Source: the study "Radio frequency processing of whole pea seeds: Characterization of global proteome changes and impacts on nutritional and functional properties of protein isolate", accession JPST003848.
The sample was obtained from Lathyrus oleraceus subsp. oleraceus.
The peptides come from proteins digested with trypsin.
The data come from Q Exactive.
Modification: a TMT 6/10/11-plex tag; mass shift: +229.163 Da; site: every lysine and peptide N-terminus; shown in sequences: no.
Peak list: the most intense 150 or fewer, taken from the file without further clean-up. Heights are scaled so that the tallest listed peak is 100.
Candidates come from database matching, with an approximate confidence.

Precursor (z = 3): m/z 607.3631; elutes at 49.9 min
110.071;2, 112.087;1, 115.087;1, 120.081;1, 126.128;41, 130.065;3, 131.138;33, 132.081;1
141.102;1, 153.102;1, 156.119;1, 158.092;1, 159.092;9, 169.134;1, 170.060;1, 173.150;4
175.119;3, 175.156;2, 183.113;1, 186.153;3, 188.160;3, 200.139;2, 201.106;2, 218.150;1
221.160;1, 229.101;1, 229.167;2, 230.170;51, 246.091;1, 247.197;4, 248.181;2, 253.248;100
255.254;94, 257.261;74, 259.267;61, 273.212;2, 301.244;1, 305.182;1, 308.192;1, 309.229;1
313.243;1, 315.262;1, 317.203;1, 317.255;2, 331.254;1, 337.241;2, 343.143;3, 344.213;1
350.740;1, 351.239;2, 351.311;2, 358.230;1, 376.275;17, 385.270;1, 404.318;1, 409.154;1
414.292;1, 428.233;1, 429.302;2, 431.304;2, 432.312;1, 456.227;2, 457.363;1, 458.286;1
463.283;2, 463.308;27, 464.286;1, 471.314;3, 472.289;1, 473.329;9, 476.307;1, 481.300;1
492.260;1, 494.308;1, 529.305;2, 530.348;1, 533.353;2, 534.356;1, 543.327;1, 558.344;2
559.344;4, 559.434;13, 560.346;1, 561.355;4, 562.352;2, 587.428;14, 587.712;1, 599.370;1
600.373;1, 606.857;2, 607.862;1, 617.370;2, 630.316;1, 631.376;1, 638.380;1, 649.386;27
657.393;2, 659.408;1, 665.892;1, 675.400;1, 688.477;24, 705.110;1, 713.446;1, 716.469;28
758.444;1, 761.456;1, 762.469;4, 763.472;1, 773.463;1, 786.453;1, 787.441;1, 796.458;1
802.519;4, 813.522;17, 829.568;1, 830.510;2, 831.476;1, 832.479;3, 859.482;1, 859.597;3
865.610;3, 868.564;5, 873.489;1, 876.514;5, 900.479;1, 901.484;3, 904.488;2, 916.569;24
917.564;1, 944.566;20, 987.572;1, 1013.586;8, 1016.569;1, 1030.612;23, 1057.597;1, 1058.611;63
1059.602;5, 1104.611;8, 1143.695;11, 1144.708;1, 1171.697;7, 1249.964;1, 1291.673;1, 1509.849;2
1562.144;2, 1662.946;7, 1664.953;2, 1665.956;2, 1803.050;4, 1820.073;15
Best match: KEPMNIWSK (firm)
PTMs: only the fixed ones; Theoretical neutral mass: 1819.0635 Da; Share of listed intensity explained: 48%; Protein: Beta-galactosidase (KIW84_071897, A0A9D4VLY0); Residues: 482-490; Residues whose order the peaks leave open: none
Matched peaks: tag reporter = 126.128 | tag reporter = 131.138 | immonium W = 159.092 | tag ion = 230.170 | internal-PMN = 343.143 | y_1 = 376.275 | internal-PMNI = 456.227 | y_2 = 463.308 | a_1 = 559.434 | b_1 = 587.428 | y_3-H2O = 631.376 | y_3 = 649.386 | a_2 = 688.477 | b_2 = 716.469 | y_4 = 762.469 | y_4 13C = 763.472 | b_3 = 813.522 | y_5-NH3 = 859.482 | y_5 = 876.514 | a_4 = 916.569 | a_4 13C = 917.564 | b_4 = 944.566 | a_5 = 1030.612 | b_5 = 1058.611 | y_7 = 1104.611 | a_6 = 1143.695 | a_6 13C = 1144.708 | b_6 = 1171.697 | prec = 1820.073